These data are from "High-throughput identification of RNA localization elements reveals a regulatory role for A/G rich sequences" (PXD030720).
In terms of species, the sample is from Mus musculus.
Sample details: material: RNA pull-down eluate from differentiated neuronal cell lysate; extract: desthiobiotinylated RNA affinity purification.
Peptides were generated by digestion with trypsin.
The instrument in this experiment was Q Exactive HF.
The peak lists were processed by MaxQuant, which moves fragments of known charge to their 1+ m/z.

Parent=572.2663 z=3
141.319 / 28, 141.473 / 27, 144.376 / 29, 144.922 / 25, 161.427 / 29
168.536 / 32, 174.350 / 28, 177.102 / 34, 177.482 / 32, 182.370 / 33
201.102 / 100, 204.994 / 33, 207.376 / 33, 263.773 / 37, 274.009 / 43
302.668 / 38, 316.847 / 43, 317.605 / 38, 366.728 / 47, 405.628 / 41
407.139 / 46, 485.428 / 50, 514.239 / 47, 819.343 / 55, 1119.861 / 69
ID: LLDPEDVNMEAPDEK
Assignment confidence: 60%
Competing matches: something unlisted 40%
Observed mass: 1713.777 Da
Marked peaks:
819.34,y7